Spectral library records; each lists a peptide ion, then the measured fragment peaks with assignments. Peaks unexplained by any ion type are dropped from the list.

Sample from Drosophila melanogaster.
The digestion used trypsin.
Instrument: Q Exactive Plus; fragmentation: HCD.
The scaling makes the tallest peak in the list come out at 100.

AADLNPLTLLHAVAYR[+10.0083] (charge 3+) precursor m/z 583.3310
136.0758|5% (imm. Y)
143.0817|25% (b2)
183.1495|9% (int. PL-CO)
185.1275|7% (y1)
187.1442|4% (int. LT-CO)
201.1236|17% (int. DL-CO)
211.1443|6% (int. PL)
215.1392|7% (int. LT)
228.1344|5% (int. LN)
229.1185|11% (int. DL)
258.1087|51% (b3)
294.1814|5% (int. PLT-H2O)
300.1556|4% (int. ADL)
312.1920|9% (int. PLT)
325.1870|7% (int. LNP)
343.1624|7% (int. DLN)
343.1976|10% (a4)
363.7000|5% (y6++)
371.1932|5% (b4)
419.2280|10% (y3)
425.2762|6% (int. PLTL)
440.2144|7% (int. DLNP)
485.2357|6% (b5)
518.2979|8% (y4)
527.3082|16% (y9++)
538.3598|4% (int. PLTLL)
589.3341|18% (y5)
623.3713|9% (y11-H2O++)
632.3767|100% (y11++)
680.3934|3% (y12-H2O++)
680.8880|6% (y12-NH3++)
689.3984|31% (y12++)
726.3926|39% (y6)
745.9405|7% (y13++)
803.4510|14% (y14++)
839.4763|23% (y7)
952.5610|13% (y8)
1053.6086|24% (y9)
1166.6917|4% (y10)
1263.7474|8% (y11)
Confidence in the match: secure

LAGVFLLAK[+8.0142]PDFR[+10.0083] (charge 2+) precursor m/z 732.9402
120.0811|47% (imm. F)
157.1337|8% (a2)
185.1282|19% (b2)
199.1807|10% (int. LL-CO)
227.1755|9% (int. LL)
228.1346|10% (int. AGV)
233.1652|11% (int. FL-CO)
235.1078|9% (int. DF-CO)
242.1500|29% (b3)
261.1598|8% (int. FL)
263.1029|8% (int. DF)
313.2237|30% (a4)
332.1959|100% (y2)
341.2186|14% (b4)
375.2023|7% (int. AGVF)
460.2920|10% (a5)
488.2875|15% (b5)
544.2756|25% (y4)
562.8333|14% (y9++)
573.3770|9% (a6)
601.3710|17% (b6)
640.8785|13% (b12++)
663.3596|19% (y5-NH3)
676.3954|7% (y12++)
680.3856|21% (y5)
751.4224|40% (y6)
864.5063|40% (y7)
977.5897|26% (y8)
1124.6597|40% (y9)
1133.6823|26% (b11)
Confidence in the match: secure

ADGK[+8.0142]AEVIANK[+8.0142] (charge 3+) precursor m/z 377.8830
84.0451|10% (imm. E-H2O)
86.0972|68% (imm. L/I)
87.0560|12% (imm. N)
102.0556|9% (imm. E)
137.1167|100% (y1-H2O)
155.1272|21% (y1)
159.0767|37% (a2)
187.0715|22% (b2)
269.1703|26% (y2)
340.2074|54% (y3)
453.2916|34% (y4)
473.2890|36% (y9++)
521.7964|9% (y10-H2O++)
530.8028|42% (y10++)
552.3585|9% (y5)
580.2819|21% (b6)
679.3499|15% (b7)
681.4020|11% (y6)
752.4402|33% (y7)
Confidence in the match: secure